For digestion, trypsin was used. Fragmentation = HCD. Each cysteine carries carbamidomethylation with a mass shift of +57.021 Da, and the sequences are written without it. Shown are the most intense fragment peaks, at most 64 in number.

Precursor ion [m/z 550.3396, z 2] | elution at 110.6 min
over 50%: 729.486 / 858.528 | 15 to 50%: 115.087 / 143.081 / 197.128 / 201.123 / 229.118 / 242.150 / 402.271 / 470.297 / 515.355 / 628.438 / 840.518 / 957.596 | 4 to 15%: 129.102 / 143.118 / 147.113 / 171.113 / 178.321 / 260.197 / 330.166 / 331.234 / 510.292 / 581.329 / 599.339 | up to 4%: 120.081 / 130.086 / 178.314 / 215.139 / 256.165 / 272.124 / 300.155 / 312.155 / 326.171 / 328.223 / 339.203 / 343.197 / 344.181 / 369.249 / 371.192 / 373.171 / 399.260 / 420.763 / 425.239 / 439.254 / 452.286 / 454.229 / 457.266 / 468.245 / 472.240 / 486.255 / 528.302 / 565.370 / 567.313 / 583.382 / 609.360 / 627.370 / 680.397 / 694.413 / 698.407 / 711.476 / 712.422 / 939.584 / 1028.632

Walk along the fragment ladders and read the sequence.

The precursor m/z of 550.3396 at charge 2+ translates to a neutral mass of 1098.665 Da.

With water plus a proton (19.018) as the starting point, the y ladder from the C-terminus reads:
y1 147.113: +128.095 = K
y2 260.197: +113.084 = L/I
y3 331.234: +71.037 = A
y4 402.271: +71.037 = A
y5 515.355: +113.084 = L/I
y6 628.438: +113.083 = L/I
y7 729.486: +101.048 = T
y8 858.528: +129.042 = E
y9 957.596: +99.068 = V
y10 1028.632: +71.036 = A
From the final y ion to the full peptide (MH+): 71.04 = A

b ions read from the N-terminal end; the starting point is a proton (1.007):
b2 143.081: +142.074 = tentatively A + A
b3 242.150: +99.069 = V
b4 371.192: +129.042 = E
b5 472.240: +101.048 = T
b7 698.407: +226.167 = tentatively L/I + L/I

For the matched peptide, AAVETLLAALK, the calculated mass is 1098.665 Da. The steps do not tell L from I, so the letters chosen there are not shown by the ladders.

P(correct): 0.99
Peak assignments: 858.53: y8+ | 729.49: y7+ | 957.60: y9+ | 143.08: b2+ | 515.36: y5+ | 628.44: y6+ | 229.12: int. VE | 242.15: b3+ | 115.09: a2+ | 840.52: y8-H2O+ | 402.27: y4+ | 201.12: int. VE-CO | 470.30: y9-H2O++ | 197.13: int. TL-H2O | 331.23: y3+ | 260.20: y2+ | 143.12: int. AV-CO | 147.11: y1+ | 171.11: int. AV | 129.10: y1-H2O+ | 330.17: int. VET | 369.25: int. LLAA | 939.58: y9-H2O+ | 698.41: b7+ | 371.19: b4+ | 256.17: int. LAA | 343.20: a4+ | 1028.63: y10+ | 399.26: int. TLLA | 326.17: int. ETL-H2O | 300.16: int. AVE | 130.09: y1-NH3+ | 567.31: b6-H2O+ | 680.40: b7-H2O+ | 472.24: b5+ | 312.16: int. VET-H2O | 215.14: int. TL | 454.23: b5-H2O+ | 711.48: y7-H2O+ | 457.27: int. ETLL | 344.18: int. ETL | 420.76: y8-H2O++ | 328.22: int. TLL